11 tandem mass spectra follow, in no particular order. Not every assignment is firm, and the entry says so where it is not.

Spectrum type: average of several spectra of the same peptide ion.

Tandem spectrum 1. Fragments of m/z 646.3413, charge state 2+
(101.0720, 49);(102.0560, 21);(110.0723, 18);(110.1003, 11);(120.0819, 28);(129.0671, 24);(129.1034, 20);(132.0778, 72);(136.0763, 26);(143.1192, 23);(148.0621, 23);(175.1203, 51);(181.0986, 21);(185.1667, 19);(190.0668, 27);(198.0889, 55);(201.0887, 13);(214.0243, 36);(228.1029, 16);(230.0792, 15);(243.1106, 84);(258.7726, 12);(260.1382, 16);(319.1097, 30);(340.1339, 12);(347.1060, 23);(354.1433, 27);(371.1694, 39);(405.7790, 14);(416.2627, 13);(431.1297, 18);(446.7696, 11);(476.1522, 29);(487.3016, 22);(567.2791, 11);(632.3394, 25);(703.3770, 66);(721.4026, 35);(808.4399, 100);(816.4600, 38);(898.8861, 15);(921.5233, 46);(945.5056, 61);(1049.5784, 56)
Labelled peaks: {"y1": 175.1203, "y3": 416.2627, "y4": 487.3016, "y6": 721.4026, "y7": 808.4399, "y8": 921.5233, "y9": 1049.5784, "b2": 243.1106, "b3": 371.1694, "b3-NH3": 354.1433, "immonium Q": 101.0720, "immonium F": 120.0819}
Possible sequences:
1. [Carbamidomethyl]-GQQLSSFAQLR [almost certain, 99%]
Share of listed intensity explained: 40%
Cleavages seen: 7 of 10

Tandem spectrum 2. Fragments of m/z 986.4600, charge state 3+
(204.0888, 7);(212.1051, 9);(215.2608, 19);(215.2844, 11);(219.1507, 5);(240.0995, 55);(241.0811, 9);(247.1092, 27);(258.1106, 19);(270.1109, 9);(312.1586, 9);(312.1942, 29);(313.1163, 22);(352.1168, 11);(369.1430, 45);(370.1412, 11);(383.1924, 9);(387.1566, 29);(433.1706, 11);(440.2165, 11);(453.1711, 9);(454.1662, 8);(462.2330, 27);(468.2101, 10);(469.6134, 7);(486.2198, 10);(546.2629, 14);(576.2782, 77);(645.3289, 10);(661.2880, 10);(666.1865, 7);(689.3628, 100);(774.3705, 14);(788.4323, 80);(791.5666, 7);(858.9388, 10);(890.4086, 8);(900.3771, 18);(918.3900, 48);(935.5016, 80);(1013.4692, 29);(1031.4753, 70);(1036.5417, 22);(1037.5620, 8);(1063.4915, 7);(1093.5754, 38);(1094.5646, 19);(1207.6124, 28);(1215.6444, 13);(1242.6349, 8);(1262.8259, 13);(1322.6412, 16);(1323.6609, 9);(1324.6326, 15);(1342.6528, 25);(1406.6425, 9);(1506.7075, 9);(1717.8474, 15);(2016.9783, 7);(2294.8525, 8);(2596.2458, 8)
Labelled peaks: {"y4": 462.2330, "y5": 576.2782, "y6": 689.3628, "y7": 788.4323, "y8": 935.5016, "y9": 1036.5417, "y10": 1093.5754, "y11": 1207.6124, "y12": 1322.6412, "b2": 258.1106, "b3": 387.1566, "b4": 486.2198, "b2-H2O": 240.0995, "b2-NH3": 241.0811, "b3-H2O": 369.1430, "b4-H2O": 468.2101, "b3-H2O isotope": 370.1412, "y9 isotope": 1037.5620, "y10 isotope": 1094.5646, "y12 isotope": 1323.6609}
Possible sequences:
1. EQEVYMGEIPLMT[GG]DNGTFVINGTER [almost certain, 99%]
Share of listed intensity explained: 54%
Cleavages seen: 12 of 24

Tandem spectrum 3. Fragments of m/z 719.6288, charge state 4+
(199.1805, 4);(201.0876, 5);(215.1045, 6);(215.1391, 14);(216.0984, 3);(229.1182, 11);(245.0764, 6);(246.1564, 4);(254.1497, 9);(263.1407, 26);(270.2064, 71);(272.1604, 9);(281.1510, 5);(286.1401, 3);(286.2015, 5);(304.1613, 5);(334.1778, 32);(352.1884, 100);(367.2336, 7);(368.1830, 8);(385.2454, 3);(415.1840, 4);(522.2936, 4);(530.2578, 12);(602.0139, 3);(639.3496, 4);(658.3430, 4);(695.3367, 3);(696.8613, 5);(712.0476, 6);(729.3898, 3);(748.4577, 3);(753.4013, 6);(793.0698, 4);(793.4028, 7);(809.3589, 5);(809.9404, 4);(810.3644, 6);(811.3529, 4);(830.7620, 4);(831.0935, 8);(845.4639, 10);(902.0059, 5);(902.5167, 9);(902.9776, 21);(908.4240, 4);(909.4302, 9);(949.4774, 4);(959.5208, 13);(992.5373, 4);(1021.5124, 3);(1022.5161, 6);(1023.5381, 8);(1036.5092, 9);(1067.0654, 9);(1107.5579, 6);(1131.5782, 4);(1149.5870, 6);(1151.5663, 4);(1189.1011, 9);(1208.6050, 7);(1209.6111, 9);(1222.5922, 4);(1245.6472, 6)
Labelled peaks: {"y2": 304.1613, "y4": 530.2578, "y6": 729.3898, "y8": 949.4774, "y9": 1036.5092, "y10": 1149.5870, "y11^2+": 639.3496, "y12^2+": 696.8613, "y13^2+": 753.4013, "y14^2+": 809.9404, "y15^2+": 845.4639, "y16^2+": 902.9776, "y17^2+": 959.5208, "y19^3+": 712.0476, "y21^3+": 793.4028, "y22^3+": 831.0935, "b3": 272.1604, "b4": 385.2454, "b19^2+": 992.5373, "y10-H2O": 1131.5782, "b3-H2O": 254.1497, "b4-H2O": 367.2336}
Possible sequences:
1. AVTLLDESQ[Deamidated]LDALLDKLSGYAKPEER [almost certain, 99%]
Share of listed intensity explained: 26%
Cleavages seen: 18 of 25

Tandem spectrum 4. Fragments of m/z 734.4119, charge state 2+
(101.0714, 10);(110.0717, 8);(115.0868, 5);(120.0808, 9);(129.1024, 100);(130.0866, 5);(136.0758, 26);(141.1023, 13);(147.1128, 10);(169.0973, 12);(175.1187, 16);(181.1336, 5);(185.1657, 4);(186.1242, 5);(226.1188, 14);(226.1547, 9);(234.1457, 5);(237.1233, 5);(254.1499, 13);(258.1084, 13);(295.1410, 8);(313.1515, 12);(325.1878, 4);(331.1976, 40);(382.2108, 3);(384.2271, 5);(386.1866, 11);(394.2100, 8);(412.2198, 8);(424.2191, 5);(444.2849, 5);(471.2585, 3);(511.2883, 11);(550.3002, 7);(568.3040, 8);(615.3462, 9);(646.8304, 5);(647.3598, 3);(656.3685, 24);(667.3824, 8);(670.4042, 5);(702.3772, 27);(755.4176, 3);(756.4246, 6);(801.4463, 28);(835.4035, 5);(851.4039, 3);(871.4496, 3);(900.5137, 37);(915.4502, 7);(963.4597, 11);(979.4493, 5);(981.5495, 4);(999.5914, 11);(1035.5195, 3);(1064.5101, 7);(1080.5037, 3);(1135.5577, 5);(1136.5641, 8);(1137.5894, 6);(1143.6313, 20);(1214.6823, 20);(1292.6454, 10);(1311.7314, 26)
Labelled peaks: {"y1": 147.1128, "y2": 234.1457, "y3": 331.1976, "y4": 444.2849, "y6": 615.3462, "y7": 702.3772, "y8": 801.4463, "y9": 900.5137, "y10": 999.5914, "y12": 1143.6313, "y13": 1214.6823, "y14": 1311.7314, "y14^2+": 656.3685, "b2": 254.1499, "b3": 325.1878, "b4": 382.2108, "b6": 568.3040, "b7": 667.3824, "y1-NH3": 130.0866, "y14-H2O^2+": 647.3598, "b6-H2O": 550.3002, "a1": 129.1024, "a2": 226.1547, "internal PA-CO": 141.1023, "internal PA": 169.0973, "internal PAG": 226.1188, "internal PAGS": 313.1515, "internal NLPS": 412.2198, "internal PAGSVV": 511.2883}
Possible sequences:
1. [Carbamidomethyl]-VPAGSVVVSGNLPSK [almost certain, 99%]
Share of listed intensity explained: 67%
Cleavages seen: 13 of 14

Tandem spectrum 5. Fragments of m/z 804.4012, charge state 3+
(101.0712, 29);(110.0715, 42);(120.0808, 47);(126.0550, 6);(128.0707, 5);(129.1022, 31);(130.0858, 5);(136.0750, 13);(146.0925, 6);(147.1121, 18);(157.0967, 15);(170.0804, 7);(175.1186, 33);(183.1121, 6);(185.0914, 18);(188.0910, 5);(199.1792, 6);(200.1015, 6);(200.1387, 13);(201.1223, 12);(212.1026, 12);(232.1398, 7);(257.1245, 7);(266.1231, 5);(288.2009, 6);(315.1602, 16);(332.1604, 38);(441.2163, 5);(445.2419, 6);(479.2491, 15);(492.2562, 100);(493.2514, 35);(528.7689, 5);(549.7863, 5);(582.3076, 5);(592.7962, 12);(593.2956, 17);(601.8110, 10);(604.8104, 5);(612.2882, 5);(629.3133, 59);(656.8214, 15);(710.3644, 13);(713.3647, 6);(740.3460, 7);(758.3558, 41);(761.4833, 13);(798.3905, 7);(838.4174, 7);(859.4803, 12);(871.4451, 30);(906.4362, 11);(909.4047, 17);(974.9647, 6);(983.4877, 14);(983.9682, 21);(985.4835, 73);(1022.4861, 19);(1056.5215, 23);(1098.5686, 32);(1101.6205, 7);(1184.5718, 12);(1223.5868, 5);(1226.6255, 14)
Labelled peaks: {"y1": 175.1186, "y2": 232.1398, "y4": 492.2562, "y5": 629.3133, "y5^2+": 315.1602, "y6": 758.3558, "y7": 871.4451, "y9": 1098.5686, "y9^2+": 549.7863, "y16^2+": 983.9682, "b2": 185.0914, "b3": 332.1604, "b4": 445.2419, "b5": 582.3076, "b6": 710.3644, "b7": 838.4174, "b8": 985.4835, "b8^2+": 493.2514, "b9": 1056.5215, "b9^2+": 528.7689, "b10": 1184.5718, "b10^2+": 592.7962, "y5-NH3": 612.2882, "y6-H2O": 740.3460, "y15-H2O^2+": 906.4362, "y16-H2O^2+": 974.9647, "a2": 157.0967, "prec-H2O^3+": 798.3905, "internal AQ": 200.1015, "internal QQ": 257.1245, "internal HQ": 266.1231, "immonium Q": 101.0712, "immonium H": 110.0715, "immonium F": 120.0808, "immonium Y": 136.0750, "b10^2+ isotope": 593.2956}
Possible sequences:
1. SPFIHQQFAQQ[Deamidated]LNIEHPYGR [about even, 60%]
2. SPFIHQQFAQ[Deamidated]QLNIEHPYGR [about even, 40%]

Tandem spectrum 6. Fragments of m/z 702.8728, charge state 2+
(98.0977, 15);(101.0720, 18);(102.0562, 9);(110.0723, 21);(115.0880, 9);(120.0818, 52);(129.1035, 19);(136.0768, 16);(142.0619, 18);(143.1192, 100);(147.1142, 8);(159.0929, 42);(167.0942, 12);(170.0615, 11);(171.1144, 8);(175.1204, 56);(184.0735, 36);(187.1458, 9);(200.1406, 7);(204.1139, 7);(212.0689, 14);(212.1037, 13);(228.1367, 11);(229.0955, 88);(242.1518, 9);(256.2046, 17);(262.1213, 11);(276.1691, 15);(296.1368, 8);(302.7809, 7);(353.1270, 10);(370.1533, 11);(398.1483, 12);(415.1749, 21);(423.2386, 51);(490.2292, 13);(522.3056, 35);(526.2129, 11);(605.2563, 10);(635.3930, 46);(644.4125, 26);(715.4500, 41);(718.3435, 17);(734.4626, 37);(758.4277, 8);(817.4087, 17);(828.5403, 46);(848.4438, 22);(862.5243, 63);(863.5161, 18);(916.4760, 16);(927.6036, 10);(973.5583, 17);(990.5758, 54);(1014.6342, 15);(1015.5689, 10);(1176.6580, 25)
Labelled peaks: {"y1": 175.1204, "y2": 276.1691, "y3": 423.2386, "y4": 522.3056, "y5": 635.3930, "y6": 734.4626, "y7": 862.5243, "y8": 990.5758, "y9": 1176.6580, "b2": 229.0955, "b3": 415.1749, "y8-NH3": 973.5583, "b2-NH3": 212.0689, "b3-NH3": 398.1483, "b4-NH3": 526.2129, "internal QV-CO": 200.1406, "internal QV": 228.1367, "immonium Q": 101.0720, "immonium F": 120.0818, "immonium W": 159.0929, "y7 isotope": 863.5161}
Possible sequences:
1. [Carbamidomethyl]-GNWQQVLVFTR [almost certain, 99%]
Share of listed intensity explained: 52%
Cleavages seen: 9 of 10

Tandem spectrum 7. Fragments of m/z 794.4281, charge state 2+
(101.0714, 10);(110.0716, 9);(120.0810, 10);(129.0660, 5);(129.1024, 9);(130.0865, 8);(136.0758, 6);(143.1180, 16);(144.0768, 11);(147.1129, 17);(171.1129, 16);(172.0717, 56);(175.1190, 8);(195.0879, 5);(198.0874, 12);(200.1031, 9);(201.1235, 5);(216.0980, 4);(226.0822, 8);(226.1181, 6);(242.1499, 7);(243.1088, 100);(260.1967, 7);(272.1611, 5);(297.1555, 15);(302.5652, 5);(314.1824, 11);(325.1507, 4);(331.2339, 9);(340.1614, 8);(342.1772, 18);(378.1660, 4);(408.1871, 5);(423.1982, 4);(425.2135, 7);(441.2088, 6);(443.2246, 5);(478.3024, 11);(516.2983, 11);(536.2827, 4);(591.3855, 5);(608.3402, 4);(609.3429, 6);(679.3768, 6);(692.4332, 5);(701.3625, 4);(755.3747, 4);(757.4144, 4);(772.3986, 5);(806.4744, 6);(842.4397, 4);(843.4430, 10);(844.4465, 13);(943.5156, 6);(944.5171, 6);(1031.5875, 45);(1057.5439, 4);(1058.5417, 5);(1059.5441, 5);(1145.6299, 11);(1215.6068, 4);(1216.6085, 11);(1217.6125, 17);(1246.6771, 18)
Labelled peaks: {"y1": 147.1129, "y2": 260.1967, "y3": 331.2339, "y4": 478.3024, "y5": 591.3855, "y6": 692.4332, "y7": 806.4744, "y9": 1031.5875, "y9^2+": 516.2983, "y10": 1145.6299, "y11": 1246.6771, "b1": 172.0717, "b2": 243.1088, "b3": 342.1772, "b4": 443.2246, "y1-H2O": 129.1024, "y1-NH3": 130.0865, "b2-NH3": 226.0822, "b3-NH3": 325.1507, "b4-H2O": 425.2135, "a1": 144.0768, "a3": 314.1824, "internal AV-CO": 143.1180, "internal AV": 171.1129, "internal TN-H2O": 198.0874, "internal VT": 201.1235, "internal TN": 216.0980, "internal PQ": 226.1181, "internal AVT": 272.1611, "internal NPQ": 340.1614, "internal TNPQ": 441.2088, "internal PQNTLF": 701.3625, "immonium Q": 101.0714, "immonium F": 120.0810}
Possible sequences:
1. [Carbamyl]-QAVTNPQNTLFAIK [almost certain, 99%]
Share of listed intensity explained: 71%
Cleavages seen: 12 of 13

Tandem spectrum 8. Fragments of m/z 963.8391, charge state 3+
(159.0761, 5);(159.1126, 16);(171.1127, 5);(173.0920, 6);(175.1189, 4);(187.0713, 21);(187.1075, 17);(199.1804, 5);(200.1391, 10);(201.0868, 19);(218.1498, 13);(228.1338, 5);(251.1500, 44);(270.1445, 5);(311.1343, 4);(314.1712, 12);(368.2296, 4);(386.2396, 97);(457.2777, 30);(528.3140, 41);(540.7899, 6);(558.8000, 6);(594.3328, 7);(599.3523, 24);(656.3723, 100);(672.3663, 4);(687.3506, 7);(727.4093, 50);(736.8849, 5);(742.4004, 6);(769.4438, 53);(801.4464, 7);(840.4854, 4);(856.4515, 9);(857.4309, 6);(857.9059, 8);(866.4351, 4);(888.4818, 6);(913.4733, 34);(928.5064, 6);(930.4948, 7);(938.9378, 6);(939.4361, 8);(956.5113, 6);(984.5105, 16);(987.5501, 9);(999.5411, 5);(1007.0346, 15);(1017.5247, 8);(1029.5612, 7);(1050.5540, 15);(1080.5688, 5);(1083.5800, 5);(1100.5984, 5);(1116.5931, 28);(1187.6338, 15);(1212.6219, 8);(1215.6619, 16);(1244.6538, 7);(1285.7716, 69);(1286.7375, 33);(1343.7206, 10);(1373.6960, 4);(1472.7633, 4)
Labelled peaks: {"y2": 218.1498, "y4": 386.2396, "y5": 457.2777, "y6": 528.3140, "y7": 599.3523, "y8": 656.3723, "y9": 727.4093, "y10": 856.4515, "y11": 913.4733, "y12": 984.5105, "y13": 1083.5800, "y14": 1212.6219, "y16": 1472.7633, "y16^2+": 736.8849, "b20^2+": 1017.5247, "y2-H2O": 200.1391, "y4-H2O": 368.2296, "internal TG": 159.0761, "internal VS-CO": 159.1126, "internal VA": 171.1127, "internal EA-CO": 173.0920, "internal GE": 187.0713, "internal VS": 187.1075, "internal EA": 201.0868, "internal VAG": 228.1338}
Possible sequences:
1. VNVGDKVSTGSLIM[Oxidation]IFEVAGEAGAAAPAAK [highly likely, 90%]
Share of listed intensity explained: 54%
Cleavages seen: 13 of 29

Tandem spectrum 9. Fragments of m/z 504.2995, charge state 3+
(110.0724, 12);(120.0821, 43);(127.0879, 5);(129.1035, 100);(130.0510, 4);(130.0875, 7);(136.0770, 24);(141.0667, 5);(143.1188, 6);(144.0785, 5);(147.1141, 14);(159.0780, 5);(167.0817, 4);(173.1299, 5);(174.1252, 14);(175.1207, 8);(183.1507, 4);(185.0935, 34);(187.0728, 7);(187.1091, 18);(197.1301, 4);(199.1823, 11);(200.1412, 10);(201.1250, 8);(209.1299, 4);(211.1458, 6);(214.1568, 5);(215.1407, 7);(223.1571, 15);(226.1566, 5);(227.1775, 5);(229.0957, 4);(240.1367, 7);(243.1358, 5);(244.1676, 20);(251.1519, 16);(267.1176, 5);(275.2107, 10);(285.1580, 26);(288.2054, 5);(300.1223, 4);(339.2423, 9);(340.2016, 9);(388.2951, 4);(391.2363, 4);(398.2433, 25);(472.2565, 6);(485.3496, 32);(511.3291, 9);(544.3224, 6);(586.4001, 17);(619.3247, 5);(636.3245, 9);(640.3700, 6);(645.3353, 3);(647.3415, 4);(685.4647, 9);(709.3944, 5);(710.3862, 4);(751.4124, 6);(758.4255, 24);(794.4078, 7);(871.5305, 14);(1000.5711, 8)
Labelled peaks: {"y1": 147.1141, "y2": 275.2107, "y3": 388.2951, "y4": 485.3496, "y5": 586.4001, "y6": 685.4647, "y8": 871.5305, "y9": 1000.5711, "b2": 285.1580, "b3": 398.2433, "b4": 511.3291, "b5": 640.3700, "y1-NH3": 130.0875, "a1": 129.1035, "internal PLK": 339.2423}
Possible sequences:
1. [Carbamidomethyl]-VQLLEGEVTPLKK [almost certain, 99%]
Share of listed intensity explained: 40%
Cleavages seen: 10 of 12

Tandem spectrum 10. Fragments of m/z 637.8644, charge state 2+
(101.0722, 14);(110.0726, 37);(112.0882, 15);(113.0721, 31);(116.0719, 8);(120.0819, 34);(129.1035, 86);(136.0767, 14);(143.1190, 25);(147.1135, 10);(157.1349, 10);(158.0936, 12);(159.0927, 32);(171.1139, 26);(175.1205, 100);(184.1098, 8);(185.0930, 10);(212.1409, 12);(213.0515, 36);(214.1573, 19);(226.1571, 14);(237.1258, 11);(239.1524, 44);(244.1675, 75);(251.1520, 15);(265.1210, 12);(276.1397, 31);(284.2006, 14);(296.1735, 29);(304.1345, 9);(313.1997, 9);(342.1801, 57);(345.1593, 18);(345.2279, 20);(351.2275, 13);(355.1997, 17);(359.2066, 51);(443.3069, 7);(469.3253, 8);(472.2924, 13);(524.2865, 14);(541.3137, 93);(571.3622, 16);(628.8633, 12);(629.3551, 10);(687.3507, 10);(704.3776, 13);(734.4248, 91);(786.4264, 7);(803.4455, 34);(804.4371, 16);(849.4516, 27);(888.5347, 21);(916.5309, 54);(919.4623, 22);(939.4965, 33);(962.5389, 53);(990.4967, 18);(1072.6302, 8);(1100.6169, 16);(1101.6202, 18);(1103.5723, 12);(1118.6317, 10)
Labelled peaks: {"y1": 175.1205, "y3": 359.2066, "y4": 472.2924, "y5": 571.3622, "y6": 734.4248, "y7": 849.4516, "y8": 962.5389, "y9": 1118.6317, "b2": 313.1997, "b4": 541.3137, "b5": 704.3776, "b6": 803.4455, "b7": 916.5309, "b9": 1100.6169, "y1-NH3": 158.0936, "y3-NH3": 342.1801, "y9-NH3": 1101.6202, "b2-NH3": 296.1735, "b4-NH3": 524.2865, "b5-NH3": 687.3507, "b6-NH3": 786.4264, "a1": 129.1035, "a7": 888.5347, "a9": 1072.6302, "prec-H2O^2+": 628.8633, "prec-NH3^2+": 629.3551, "internal PS": 185.0930, "immonium R-NH3": 112.0882, "immonium Y": 136.0767, "b6 isotope": 804.4371}
Possible sequences:
1. [Carbamidomethyl]-VRLDYVIPSR [almost certain, 99%]
Share of listed intensity explained: 57%
Cleavages seen: 8 of 9

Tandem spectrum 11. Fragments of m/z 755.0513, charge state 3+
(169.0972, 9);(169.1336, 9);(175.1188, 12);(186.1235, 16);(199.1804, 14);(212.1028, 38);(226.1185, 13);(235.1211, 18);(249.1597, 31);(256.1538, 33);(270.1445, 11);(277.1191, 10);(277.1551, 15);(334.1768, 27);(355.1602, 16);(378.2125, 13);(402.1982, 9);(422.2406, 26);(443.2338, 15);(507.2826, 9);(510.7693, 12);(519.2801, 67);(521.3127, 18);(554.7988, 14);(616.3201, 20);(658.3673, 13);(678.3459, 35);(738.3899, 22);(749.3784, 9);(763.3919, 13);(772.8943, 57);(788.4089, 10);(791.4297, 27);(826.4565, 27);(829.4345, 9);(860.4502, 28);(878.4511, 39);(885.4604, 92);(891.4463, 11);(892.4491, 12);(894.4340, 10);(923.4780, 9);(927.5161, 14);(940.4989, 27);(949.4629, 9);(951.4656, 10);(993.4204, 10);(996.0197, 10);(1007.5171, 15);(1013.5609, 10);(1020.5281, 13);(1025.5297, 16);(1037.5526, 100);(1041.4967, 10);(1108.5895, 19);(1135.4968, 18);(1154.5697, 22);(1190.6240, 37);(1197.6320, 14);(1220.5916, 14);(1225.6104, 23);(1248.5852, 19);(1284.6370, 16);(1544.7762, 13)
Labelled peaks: {"y3": 422.2406, "y4": 521.3127, "y5": 658.3673, "y7": 826.4565, "y8": 940.4989, "y9": 1037.5526, "y9^2+": 519.2801, "y10": 1108.5895, "y10^2+": 554.7988, "b2": 277.1551, "y6-NH3": 738.3899, "y8-NH3": 923.4780, "y9-NH3": 1020.5281, "y9-NH3^2+": 510.7693, "a2": 249.1597, "prec-NH3^3+": 749.3784, "internal PNAPHV": 616.3201}
Possible sequences:
1. IYTK[Carboxymethyl]DISFEAPNAPHVFQK [almost certain, 99%]
Share of listed intensity explained: 33%
Cleavages seen: 8 of 18

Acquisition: organism=Escherichia coli. Fragmentation used: HCD.